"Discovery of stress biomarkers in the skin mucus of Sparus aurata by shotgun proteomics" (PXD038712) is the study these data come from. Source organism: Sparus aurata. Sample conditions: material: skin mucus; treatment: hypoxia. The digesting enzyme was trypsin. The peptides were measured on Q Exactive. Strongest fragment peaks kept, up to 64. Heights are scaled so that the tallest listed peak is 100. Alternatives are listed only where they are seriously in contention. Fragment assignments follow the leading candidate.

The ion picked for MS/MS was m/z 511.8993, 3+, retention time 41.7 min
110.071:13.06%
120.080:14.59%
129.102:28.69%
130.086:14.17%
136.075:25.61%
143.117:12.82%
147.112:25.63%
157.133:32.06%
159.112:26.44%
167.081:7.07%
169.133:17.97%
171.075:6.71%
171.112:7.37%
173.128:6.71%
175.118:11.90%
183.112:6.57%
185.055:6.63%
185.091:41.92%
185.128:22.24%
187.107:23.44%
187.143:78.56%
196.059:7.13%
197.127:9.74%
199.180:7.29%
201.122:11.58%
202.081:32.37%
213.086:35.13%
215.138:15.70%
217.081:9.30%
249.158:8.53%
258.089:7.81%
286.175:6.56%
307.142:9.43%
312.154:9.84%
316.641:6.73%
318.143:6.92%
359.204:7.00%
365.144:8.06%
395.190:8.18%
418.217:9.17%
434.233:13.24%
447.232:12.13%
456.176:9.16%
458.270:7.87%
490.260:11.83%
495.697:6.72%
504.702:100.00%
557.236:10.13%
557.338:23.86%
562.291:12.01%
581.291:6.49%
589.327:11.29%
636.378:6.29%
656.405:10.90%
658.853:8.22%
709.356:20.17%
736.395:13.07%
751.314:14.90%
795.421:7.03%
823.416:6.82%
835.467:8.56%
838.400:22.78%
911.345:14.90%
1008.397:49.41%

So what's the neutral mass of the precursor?
The m/z less the proton mass (1.00728), all multiplied by 3, is 1532.676 Da.

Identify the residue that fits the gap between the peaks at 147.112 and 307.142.
The observed gap, 160.030, agrees with the residue mass of cysteine (C) with carbamidomethylation, 160.031.

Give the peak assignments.
| m/z | ion |
|---|---|
| 147.112 | y1 +K |
| 307.142 | y2 +C[Carbamidomethyl] |
| 557.236 | y4 +SY |
| 751.314 | y6 +GH |
| 911.345 | y7 +C[Carbamidomethyl] |
| 456.176 | y7(2+) |
| 1008.397 | y8 +P |
| 504.702 | y8(2+) |
| 213.086 | b2 +DP |
| 312.154 | b3 +V |
| 129.102 | y1-H2O |
| 130.086 | y1-NH3 |
| 495.697 | y8-H2O(2+) |
| 395.190 | b4-H2O |
| 185.091 | a2 |
| 110.071 | imm H |
| 136.075 | imm Y |

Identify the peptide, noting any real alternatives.
1) DPVTIPC[Carbamidomethyl]GHSYC[Carbamidomethyl]K [0.99]
Likely co-fragmented peptide: ALEFQTTGR/2 at m/z 511.77, with y1 175.118, b2 185.128, y4 434.233, y5 562.291, y6 709.356, y7 838.400